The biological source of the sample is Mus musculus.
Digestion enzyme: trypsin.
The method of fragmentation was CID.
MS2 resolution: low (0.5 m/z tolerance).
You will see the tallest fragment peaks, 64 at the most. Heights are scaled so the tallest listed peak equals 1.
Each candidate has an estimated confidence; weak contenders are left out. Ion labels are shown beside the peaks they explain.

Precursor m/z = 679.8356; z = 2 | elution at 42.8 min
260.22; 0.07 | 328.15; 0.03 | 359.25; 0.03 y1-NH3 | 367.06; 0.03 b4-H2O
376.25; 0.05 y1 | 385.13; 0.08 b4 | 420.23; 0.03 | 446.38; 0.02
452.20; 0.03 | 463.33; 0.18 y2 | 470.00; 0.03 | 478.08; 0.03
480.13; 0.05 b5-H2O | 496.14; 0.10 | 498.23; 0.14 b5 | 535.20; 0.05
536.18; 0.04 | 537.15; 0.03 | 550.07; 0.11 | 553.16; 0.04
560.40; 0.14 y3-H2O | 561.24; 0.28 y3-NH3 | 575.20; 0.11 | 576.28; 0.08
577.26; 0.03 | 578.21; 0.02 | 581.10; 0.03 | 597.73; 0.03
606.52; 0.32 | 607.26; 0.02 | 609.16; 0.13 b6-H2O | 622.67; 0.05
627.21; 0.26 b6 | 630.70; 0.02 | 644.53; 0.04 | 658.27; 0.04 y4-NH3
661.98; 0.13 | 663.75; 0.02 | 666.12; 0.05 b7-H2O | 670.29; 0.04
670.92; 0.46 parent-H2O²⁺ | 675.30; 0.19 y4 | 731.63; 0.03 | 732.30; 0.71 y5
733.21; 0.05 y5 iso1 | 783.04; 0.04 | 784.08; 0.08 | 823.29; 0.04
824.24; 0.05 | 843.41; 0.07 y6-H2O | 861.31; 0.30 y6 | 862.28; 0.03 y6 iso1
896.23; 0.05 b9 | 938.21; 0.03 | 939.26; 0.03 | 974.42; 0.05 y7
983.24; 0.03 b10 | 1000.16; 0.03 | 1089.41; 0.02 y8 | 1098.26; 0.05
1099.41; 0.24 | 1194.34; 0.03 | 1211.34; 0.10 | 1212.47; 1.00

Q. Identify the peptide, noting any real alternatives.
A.
1. GPDDLEGPDSK[TMT6plex]: 99%